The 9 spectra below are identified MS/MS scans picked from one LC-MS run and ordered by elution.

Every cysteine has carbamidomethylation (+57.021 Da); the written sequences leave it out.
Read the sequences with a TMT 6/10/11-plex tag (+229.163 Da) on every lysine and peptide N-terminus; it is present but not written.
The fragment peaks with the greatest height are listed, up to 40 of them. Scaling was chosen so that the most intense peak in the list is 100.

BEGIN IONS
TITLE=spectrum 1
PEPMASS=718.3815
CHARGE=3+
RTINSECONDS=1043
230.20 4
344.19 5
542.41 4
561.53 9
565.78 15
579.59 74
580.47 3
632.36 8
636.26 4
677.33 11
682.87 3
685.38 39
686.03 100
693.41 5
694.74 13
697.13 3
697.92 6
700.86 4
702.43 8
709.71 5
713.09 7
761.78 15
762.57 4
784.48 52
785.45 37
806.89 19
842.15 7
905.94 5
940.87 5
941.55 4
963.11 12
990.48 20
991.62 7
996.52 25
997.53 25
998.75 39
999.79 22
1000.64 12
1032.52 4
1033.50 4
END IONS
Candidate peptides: {"NQCPAKPDGGGAPNGVR": "99%"}
Interpreted peaks: 542.41 y(5), 784.48 y(9), 996.52 y(11), 677.33 y(12) 2+, 713.09 y(13) 2+, 761.78 y(14) 2+, 561.53 y(15) 3+, 344.19 b(1), 632.36 b(3), 579.59 b(6) 2+, 685.38 b(8) 2+, 806.89 b(12) 2+, 990.48 b(16) 2+

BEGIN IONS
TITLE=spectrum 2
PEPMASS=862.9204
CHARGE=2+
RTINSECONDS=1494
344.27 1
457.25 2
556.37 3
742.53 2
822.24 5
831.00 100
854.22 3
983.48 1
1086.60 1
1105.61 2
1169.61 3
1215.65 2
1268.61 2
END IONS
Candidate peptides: {"NLVGETNEETSM[+15.9949]R": "90%"}
Interpreted peaks: 983.48 y(8), 1169.61 y(10), 1268.61 y(11), 344.27 b(1), 556.37 b(3), 742.53 b(5), 1086.60 b(8), 1215.65 b(9), 854.22 p-H2O 2+

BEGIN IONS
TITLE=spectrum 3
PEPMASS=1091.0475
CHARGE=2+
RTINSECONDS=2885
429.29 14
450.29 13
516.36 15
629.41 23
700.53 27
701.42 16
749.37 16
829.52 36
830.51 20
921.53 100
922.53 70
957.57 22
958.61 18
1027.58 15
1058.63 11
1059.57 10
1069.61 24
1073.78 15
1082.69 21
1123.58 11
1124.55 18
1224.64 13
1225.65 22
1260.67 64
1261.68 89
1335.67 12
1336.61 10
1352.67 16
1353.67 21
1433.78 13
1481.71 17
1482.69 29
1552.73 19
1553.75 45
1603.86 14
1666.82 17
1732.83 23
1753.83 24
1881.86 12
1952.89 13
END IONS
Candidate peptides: {"AQSLAEQTSDTAGLESSTR": "99%"}
Interpreted peaks: 450.29 y(4), 749.37 y(7), 921.53 y(9), 1123.58 y(11), 1224.64 y(12), 1352.67 y(13), 1481.71 y(14), 1552.73 y(15), 429.29 b(2), 516.36 b(3), 629.41 b(4), 700.53 b(5), 829.52 b(6), 957.57 b(7), 1058.63 b(8), 1260.67 b(10), 1335.67 y(13)-NH3, 701.42 b(5) M+1, 830.51 b(6) M+1, 922.53 y(9) M+1, 1336.61 y(13)-NH3 M+1

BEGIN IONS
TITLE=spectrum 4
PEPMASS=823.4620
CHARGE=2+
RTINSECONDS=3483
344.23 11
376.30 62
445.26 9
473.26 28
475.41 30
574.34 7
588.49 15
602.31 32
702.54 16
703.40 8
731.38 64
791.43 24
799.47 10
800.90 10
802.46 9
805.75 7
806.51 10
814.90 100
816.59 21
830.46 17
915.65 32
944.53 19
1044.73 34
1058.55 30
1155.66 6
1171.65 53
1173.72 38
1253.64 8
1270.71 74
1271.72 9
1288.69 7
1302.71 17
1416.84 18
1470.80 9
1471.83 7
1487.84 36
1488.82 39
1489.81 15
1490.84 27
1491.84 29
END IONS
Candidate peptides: {"NEEEVNNLVK": "99%"}
Interpreted peaks: 376.30 y(1), 475.41 y(2), 588.49 y(3), 702.54 y(4), 816.59 y(5), 915.65 y(6), 1044.73 y(7), 1173.72 y(8), 1302.71 y(9), 344.23 b(1), 473.26 b(2), 602.31 b(3), 731.38 b(4), 830.46 b(5), 944.53 b(6), 1058.55 b(7), 1171.65 b(8), 1270.71 b(9), 799.47 y(5)-NH3, 1155.66 y(8)-H2O, 1253.64 b(9)-NH3, 445.26 a(2), 574.34 a(3), 802.46 a(5), 814.90 p-H2O 2+, 1271.72 b(9) M+1

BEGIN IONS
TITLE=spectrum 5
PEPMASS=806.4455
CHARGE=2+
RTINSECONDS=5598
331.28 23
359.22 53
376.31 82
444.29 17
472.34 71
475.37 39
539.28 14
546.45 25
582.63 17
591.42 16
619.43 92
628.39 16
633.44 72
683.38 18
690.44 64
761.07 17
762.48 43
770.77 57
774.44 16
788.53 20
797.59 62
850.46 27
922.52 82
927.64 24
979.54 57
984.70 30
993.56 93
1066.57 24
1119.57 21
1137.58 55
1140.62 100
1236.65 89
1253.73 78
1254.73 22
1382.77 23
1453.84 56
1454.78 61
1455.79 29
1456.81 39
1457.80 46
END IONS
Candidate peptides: {"ELFACESAVK": "99%"}
Interpreted peaks: 376.31 y(1), 475.37 y(2), 546.45 y(3), 633.44 y(4), 762.48 y(5), 922.52 y(6), 993.56 y(7), 1140.62 y(8), 1253.73 y(9), 359.22 b(1), 472.34 b(2), 619.43 b(3), 690.44 b(4), 850.46 b(5), 979.54 b(6), 1066.57 b(7), 1137.58 b(8), 1236.65 b(9), 1119.57 b(8)-H2O, 331.28 a(1), 444.29 a(2), 591.42 a(3), 797.59 p-H2O 2+, 1254.73 y(9) M+1

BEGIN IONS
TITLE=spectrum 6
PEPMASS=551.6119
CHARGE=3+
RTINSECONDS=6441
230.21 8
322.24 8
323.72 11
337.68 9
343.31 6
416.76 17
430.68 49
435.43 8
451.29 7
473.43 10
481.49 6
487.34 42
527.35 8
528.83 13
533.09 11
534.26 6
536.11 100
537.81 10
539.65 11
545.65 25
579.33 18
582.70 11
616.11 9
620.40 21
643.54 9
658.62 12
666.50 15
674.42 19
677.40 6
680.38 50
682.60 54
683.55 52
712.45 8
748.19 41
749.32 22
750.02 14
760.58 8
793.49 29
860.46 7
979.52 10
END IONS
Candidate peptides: {"HCFWLTQEFR": "99%"}
Interpreted peaks: 322.24 y(2), 451.29 y(3), 579.33 y(4), 680.38 y(5), 793.49 y(6), 979.52 y(7), 527.35 b(2), 674.42 b(3), 337.68 b(3) 2+, 860.46 b(4), 430.68 b(4) 2+, 487.34 b(5) 2+, 537.81 b(6) 2+, 666.50 b(8) 2+, 481.49 y(7)-H2O 2+, 528.83 b(6)-H2O 2+, 545.65 p-H2O 3+

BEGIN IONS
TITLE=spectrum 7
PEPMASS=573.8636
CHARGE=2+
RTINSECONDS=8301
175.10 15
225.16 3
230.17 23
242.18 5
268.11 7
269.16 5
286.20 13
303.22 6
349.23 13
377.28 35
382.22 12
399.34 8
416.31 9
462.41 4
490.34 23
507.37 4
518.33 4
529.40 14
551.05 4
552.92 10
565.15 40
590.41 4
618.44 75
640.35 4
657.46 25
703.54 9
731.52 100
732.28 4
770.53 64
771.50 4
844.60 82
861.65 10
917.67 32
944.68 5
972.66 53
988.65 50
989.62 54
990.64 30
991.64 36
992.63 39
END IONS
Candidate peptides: {"FLQILQR": "99%"}
Interpreted peaks: 175.10 y(1), 303.22 y(2), 416.31 y(3), 529.40 y(4), 657.46 y(5), 770.53 y(6), 377.28 b(1), 490.34 b(2), 618.44 b(3), 731.52 b(4), 844.60 b(5), 972.66 b(6), 286.20 y(2)-NH3, 399.34 y(3)-NH3, 640.35 y(5)-NH3, 349.23 a(1), 462.41 a(2), 590.41 a(3), 703.54 a(4), 944.68 a(6), 565.15 p-H2O 2+, 771.50 y(6) M+1

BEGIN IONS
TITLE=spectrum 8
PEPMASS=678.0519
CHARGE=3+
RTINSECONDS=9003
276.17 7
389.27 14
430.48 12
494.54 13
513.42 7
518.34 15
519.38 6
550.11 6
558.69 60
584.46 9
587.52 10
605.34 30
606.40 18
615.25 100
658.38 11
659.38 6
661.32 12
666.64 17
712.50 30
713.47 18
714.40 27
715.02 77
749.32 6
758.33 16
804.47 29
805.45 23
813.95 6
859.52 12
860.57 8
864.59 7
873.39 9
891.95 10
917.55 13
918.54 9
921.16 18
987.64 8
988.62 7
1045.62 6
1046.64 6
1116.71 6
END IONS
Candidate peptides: {"LQIQFQQLQASETLR": "99%"}
Interpreted peaks: 389.27 y(3), 518.34 y(4), 605.34 y(5), 804.47 y(7), 917.55 y(8), 1045.62 y(9), 587.52 y(10) 2+, 661.32 y(11) 2+, 584.46 b(3), 712.50 b(4), 859.52 b(5), 430.48 b(5) 2+, 987.64 b(6), 494.54 b(6) 2+, 558.69 b(7) 2+, 615.25 b(8) 2+, 714.40 b(10) 2+, 758.33 b(11) 2+, 873.39 b(13) 2+, 658.38 y(6)-H2O, 519.38 y(4) M+1, 713.47 b(4) M+1, 860.57 b(5) M+1, 918.54 y(8) M+1

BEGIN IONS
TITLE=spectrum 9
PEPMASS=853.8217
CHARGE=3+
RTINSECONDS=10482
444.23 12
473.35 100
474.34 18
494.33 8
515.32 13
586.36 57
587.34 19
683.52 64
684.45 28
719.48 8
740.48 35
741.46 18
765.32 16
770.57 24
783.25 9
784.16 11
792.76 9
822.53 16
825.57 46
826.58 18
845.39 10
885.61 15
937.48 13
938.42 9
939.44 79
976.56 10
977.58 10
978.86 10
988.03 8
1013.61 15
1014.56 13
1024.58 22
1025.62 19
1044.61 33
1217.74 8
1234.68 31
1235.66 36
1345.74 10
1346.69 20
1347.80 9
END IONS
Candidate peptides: {"VDAAPGIPPAVESIQDSPLPK": "99%"}
Interpreted peaks: 473.35 y(2), 683.52 y(4), 770.57 y(5), 885.61 y(6), 1013.61 y(7), 444.23 b(2), 515.32 b(3), 740.48 b(6), 1217.74 b(11), 1346.69 b(12), 825.57 a(7), 586.36 b(4) or y(3), 939.44 y(16) 2+ or b(17) 2+, 474.34 y(2) M+1, 684.45 y(4) M+1, 741.46 b(6) M+1, 1347.80 b(12) M+1

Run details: The sample was taken from Homo sapiens. Sample details: run type: fraction series; strain: Jurkat; material: cells; health: T-cell acute lymphoblastic leukemia cell line; time: 4 hours; tmt channels: vehicle (DMSO) x3, ALV1 1 µM, ALV2 1 µM; fraction: 8. Peptides were produced with trypsin as the protease. Spectra were recorded on Orbitrap Fusion Lumos using CID fragmentation. The fragment scans are low resolution (about ±0.5 m/z).